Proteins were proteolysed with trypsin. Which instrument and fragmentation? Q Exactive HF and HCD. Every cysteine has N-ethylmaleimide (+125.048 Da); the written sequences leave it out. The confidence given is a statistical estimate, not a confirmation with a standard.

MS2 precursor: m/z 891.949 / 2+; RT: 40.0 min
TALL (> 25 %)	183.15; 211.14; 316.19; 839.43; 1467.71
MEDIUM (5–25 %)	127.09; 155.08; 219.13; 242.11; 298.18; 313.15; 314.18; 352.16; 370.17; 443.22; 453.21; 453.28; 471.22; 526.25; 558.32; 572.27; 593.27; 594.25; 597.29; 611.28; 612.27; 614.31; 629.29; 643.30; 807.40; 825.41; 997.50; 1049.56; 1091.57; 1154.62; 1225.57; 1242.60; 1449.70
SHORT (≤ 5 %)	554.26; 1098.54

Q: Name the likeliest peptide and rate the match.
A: GPSQTGTPVAEEAK(+114.04)PIS, 0.95

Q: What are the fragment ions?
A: a2 127.09 | b2 155.08 | int(PI-CO) 183.15 | int(PI) 211.14 | y2 219.13 | b3 242.11 | y3-H2O 298.18 | int(PSQ) 313.15 | int(AK(+114.04)) 314.18 | y3 316.19 | b4-H2O 352.16 | b4 370.17 | a5 443.22 | b5-H2O 453.21 | int(K(+114.04)PI) 453.28 | b5 471.22 | int(PVAEE) 526.25 | y4 558.32 | int(EEAK(+114.04)) 572.27 | int(PVAEEA) 597.29 | b7-H2O 611.28 | b7-NH3 612.27 | b7 629.29 | b9-H2O 807.40 | b9 825.41 | b16++ 839.43 | b13 1225.57 | b14-H2O 1449.70 | b14 1467.71